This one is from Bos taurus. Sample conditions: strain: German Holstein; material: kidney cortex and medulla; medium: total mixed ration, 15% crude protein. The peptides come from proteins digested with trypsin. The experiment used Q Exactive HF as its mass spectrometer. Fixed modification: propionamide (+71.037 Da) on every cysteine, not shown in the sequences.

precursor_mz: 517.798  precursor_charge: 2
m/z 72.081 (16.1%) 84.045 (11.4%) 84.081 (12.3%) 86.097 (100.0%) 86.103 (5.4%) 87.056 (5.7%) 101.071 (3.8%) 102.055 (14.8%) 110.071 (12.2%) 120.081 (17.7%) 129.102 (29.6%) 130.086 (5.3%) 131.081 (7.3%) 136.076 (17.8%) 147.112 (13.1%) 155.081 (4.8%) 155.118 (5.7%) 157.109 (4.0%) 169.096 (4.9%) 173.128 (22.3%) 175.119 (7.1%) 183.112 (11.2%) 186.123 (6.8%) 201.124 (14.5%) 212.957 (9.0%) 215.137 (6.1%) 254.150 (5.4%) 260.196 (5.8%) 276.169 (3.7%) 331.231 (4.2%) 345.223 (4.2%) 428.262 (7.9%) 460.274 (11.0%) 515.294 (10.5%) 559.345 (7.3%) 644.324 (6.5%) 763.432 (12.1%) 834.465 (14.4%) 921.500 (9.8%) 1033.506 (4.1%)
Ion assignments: y1 (147.112), y2 (260.196), y3 (331.231), y4 (460.274), y5 (559.345), y7 (763.432), y8 (834.465), y9 (921.500), b2 (201.124), y1-H2O (129.102), y1-NH3 (130.086), b2-H2O (183.112), b3-H2O (254.150), a2 (173.128), immonium V (72.081), immonium E-H2O (84.045), immonium K-NH3 (84.081), immonium L/I (86.097), immonium E (102.055), immonium F (120.081)
Peptide candidates:
1. LSAGFVEALK, 99%
Mods: none | Formula: C48H79N11O14 | Calculated mass: 1033.5808 Da | Explained intensity: 71% | Taxon: Bos taurus | Order taken from the database: G4-F5